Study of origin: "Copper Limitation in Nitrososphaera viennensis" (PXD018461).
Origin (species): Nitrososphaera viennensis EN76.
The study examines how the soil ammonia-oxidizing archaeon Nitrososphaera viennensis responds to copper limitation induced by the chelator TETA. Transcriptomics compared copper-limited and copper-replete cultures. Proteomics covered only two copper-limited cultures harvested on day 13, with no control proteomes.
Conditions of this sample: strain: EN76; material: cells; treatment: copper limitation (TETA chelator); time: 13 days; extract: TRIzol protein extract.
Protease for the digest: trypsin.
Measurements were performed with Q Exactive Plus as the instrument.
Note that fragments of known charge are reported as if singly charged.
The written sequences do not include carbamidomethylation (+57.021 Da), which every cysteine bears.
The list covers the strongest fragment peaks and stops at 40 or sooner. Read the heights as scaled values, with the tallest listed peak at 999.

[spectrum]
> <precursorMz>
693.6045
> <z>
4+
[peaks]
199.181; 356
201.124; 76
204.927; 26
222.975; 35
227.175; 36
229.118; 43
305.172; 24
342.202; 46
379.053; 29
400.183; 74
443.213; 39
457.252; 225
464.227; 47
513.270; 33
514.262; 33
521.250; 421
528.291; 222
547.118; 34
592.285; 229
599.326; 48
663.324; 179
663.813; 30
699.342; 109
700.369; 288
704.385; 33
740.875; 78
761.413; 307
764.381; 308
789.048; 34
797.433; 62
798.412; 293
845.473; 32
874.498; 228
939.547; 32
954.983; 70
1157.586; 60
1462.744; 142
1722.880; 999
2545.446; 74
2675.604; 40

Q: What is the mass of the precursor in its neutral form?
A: 2770.389 Da, from (m/z − 1.00728) × 4.

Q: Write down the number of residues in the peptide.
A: Length: 25 residues.

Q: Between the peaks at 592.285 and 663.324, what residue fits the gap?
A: The observed gap, 71.039, agrees with the residue mass of alanine (A), 71.037.

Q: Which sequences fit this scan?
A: RIEDANVPVYHSVIEWVTAAGAM(+15.99)AR (99%)

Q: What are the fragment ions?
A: b15 (1722.88), y5 (521.25), y8 (764.38), b7 (798.41), y8-CH4SO (700.37), y6 (592.29), y5-CH4SO (457.25), y6-CH4SO (528.29), y7 (663.32), b13-H2O (1462.74), b6 (699.34), b13^2+ (740.88), VT internal (201.12), DANV internal (400.18), b16^2+ (954.98), b14^2+ (797.43), b10 (1157.59), y7-CH4SO (599.33), y4 (464.23), VIE internal (342.20), b4 (514.26)

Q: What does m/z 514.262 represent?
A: That peak, m/z 514.262, is b4: the first 4 residues (RIED), charge 1+.

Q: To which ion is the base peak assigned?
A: m/z 1722.880 = b15; the first 15 residues (RIEDANVPVYHSVIE), charge 1+.

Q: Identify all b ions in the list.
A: b4, b6, b7, b10, b13, b14, b15 and b16.